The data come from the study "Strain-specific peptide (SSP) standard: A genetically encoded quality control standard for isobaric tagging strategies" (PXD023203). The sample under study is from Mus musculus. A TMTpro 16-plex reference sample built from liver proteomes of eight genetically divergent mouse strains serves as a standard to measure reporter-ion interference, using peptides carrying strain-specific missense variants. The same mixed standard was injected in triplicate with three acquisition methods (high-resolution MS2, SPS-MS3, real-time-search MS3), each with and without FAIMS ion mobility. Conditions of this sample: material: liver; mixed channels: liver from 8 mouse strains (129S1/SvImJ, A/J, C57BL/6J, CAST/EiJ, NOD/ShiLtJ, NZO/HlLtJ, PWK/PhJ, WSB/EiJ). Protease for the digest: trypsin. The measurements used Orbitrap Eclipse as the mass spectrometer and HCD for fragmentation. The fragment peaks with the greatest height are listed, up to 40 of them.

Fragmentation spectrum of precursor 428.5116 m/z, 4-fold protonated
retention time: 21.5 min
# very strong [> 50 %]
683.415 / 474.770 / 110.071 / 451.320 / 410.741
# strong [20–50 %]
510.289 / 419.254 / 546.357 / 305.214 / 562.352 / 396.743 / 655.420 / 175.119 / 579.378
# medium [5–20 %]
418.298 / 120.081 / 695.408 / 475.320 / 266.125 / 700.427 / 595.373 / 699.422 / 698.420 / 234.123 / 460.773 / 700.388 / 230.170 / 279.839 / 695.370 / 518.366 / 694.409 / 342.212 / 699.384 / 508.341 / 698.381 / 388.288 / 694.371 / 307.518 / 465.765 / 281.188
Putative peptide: [+304.2071]-LGAHHQALQK[+304.2071]
Estimated confidence: confident
PTMs: a TMTpro tag on the N-terminus and a TMTpro tag on K10
Chemical formula: C64[13C]14H129N19[15N]4O19
Precursor mass error: -0.8 ppm
Intensity explained: 67%
Backbone bonds with an ion: 9 of 9
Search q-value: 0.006
Species: Mus musculus
Measured neutral mass: 1710.017 Da
Residues whose order the peaks leave open: none
Annotated peaks: 110.071: imm H | 266.125: internal-HQ | 305.214: cleaved tag | 342.212: b4(2+) | 410.741: b5(2+) | 418.298: b1 | 451.320: y1 | 465.765: b6-H2O(2+) | 474.770: b6(2+) | 475.320: b2 | 510.289: b7(2+) | 518.366: a3 | 546.357: b3 | 562.352: y2-NH3 | 579.378: y2 | 655.420: a4 | 683.415: b4